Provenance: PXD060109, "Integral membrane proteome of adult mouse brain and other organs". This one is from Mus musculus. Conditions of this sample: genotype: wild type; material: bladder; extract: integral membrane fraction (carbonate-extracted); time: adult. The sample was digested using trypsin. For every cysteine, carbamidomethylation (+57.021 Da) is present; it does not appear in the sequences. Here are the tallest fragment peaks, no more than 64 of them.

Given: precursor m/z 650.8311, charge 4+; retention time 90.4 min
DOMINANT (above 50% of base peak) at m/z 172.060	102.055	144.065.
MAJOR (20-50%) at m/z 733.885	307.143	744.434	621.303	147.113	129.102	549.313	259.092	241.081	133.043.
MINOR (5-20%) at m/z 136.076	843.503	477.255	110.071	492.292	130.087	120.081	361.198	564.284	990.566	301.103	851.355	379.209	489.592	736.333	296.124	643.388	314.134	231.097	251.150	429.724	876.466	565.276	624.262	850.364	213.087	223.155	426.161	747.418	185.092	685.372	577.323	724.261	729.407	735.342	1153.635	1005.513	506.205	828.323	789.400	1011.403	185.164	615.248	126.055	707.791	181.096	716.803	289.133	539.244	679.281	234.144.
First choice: HIQIGPTEEEPSEYFVTGRPVSK (99%)
Modifications: none
Elemental formula: C116H178N30O38
Precursor mass error: +1.3 ppm
Explained intensity: 49%
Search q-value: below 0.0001
Source protein: Synemin (Synm, Q70IV5)
Taxon: Mus musculus
Neutral mass: 2599.295 Da
Stretches of unproven order: H1-I2, P6-T7, P11-E13, G18-V21
Peak annotations: immonium E = 102.055, immonium H = 110.071, immonium F = 120.081, y1-H2O = 129.102, y1-NH3 = 130.087, immonium Y = 136.076, y1 = 147.113, a2 = 223.155, y2 = 234.144, b2 = 251.150, internal EPS-H2O = 296.124, internal EPS = 314.134, b3-H2O = 361.198, b3 = 379.209, b8-H2O++ = 429.724, y13+++ = 489.592, b4 = 492.292, b5 = 549.313, y10++ = 577.323, internal PSEYF = 624.262, y6 = 643.388, b7-H2O = 729.407, y13++ = 733.885, y7 = 744.434, b7 = 747.418, y14-H2O++ = 789.400, y8 = 843.503, y9 = 990.566, y10 = 1153.635